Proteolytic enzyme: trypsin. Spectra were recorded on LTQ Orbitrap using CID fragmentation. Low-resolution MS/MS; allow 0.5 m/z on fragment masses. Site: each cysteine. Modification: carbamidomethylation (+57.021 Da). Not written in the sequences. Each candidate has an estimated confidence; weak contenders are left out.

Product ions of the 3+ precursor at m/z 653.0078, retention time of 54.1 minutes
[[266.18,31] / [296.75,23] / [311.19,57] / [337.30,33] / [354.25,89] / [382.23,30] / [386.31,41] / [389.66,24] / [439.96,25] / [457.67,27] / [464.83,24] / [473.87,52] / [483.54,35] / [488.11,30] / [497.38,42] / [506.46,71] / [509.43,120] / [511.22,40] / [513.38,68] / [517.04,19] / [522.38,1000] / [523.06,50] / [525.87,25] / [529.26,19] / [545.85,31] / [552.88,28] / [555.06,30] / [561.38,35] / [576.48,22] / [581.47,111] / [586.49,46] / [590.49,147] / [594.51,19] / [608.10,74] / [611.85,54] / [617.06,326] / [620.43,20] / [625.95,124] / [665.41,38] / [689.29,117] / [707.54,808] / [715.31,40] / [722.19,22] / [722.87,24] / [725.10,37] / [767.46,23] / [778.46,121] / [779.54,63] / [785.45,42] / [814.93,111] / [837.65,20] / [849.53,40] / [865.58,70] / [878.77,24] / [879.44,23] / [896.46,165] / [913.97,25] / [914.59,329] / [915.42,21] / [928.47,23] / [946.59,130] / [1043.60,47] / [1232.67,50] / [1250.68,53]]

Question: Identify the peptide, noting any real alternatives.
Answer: EAQAEKQEPPAAPTPPPAK (99%)

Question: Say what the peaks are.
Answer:
y5 509.43
y7 707.54
y7^2 354.25
y8 778.46
y9 849.53
y10 946.59
y10^2 473.87
y11 1043.60
y11^2 522.38
y16^2 814.93
b5 529.26
b7 785.45
b9^2 506.46
b10^2 555.06
b11^2 590.49
b12 1250.68
b12^2 625.95
b14^2 725.10
b3-H2O 311.19
b4-H2O 382.23
b7-H2O 767.46
b8-H2O 896.46
b11-H2O^2 581.47
b12-H2O 1232.67
b12-H2O^2 617.06
y18^2 or b8 914.59